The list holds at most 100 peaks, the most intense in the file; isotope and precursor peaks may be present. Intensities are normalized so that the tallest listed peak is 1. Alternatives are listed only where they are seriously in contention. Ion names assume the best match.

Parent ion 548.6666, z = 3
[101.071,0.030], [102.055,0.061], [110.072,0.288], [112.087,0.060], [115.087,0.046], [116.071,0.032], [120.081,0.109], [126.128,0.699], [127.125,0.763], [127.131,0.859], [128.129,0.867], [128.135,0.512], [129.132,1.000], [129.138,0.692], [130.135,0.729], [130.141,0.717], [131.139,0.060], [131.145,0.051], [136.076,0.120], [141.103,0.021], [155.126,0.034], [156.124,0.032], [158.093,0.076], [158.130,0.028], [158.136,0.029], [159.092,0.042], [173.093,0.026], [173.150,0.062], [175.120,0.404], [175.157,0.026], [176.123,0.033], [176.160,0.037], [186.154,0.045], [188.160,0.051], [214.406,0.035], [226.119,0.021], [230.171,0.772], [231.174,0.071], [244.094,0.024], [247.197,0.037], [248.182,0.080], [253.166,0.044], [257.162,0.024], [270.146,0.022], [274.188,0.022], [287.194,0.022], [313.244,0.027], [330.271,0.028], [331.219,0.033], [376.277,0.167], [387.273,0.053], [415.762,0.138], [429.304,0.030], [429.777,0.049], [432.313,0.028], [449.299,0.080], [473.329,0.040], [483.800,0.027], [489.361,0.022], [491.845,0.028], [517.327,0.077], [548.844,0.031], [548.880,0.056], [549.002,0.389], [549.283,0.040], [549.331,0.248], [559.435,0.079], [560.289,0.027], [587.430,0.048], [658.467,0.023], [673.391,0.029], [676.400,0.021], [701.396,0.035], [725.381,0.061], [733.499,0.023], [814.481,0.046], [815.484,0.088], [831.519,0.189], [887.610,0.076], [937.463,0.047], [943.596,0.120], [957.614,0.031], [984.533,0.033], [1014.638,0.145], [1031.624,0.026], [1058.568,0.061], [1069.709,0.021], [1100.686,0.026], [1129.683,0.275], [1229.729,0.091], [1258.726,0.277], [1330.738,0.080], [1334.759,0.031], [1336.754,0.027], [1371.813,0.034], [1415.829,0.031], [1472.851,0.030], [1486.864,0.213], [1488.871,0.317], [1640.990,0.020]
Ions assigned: 175.12: y1, 274.19: y2, 387.27: y3, 701.40: y6, 814.48: y7, 587.43: b1, 658.47: b2, 415.76: b4 2+, 943.60: b5, 1014.64: b6, 158.09: y1-NH3, 257.16: y2-NH3, 559.44: a1, 102.06: E immonium, 112.09: R-NH3 immonium, 230.17: tag ion, 126.13: reporter, 127.13: reporter, 127.13: reporter, 128.13: reporter, 128.14: reporter, 129.13: reporter, 129.14: reporter, 130.14: reporter, 130.14: reporter, 131.14: reporter, 131.15: reporter, 176.12: y1 M+1, 231.17: tag ion M+1
Interpretation: [TMT6plex]-K[TMT6plex]AGDLANELVR
Assignment confidence: firm, 99%
PTMs: a TMT 6/10/11-plex tag on the N-terminus and a TMT 6/10/11-plex tag on K1 | Formula: C66[13C]8H128N18[15N]2O21 | Mass error: +0.5 ppm | Matched intensity: 65% | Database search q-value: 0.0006 | Species: Homo sapiens | Measured neutral mass: 1642.978 Da | Residues whose order the peaks leave open: G3-D4, N7-E8

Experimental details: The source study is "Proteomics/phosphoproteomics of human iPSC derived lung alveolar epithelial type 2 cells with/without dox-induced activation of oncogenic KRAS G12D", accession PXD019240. Organism: Homo sapiens. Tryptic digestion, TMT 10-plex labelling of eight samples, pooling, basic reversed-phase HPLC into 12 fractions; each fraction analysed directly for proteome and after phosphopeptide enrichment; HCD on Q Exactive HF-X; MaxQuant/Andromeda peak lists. Sample details: strain: iPSC line with NKX2-1 GFP and SFTPC tdTomato reporters; material: iPSC-derived alveolar epithelial type 2 cells; genotype: doxycycline-inducible KRAS G12D in AAVS1; extract: whole proteome; tmt mix: doxycycline vs vehicle. Peptides were generated by digestion with trypsin. Instrument | Q Exactive HF-X. Peaks come from MaxQuant's processed lists, in which most multiply charged fragments are given as 1+.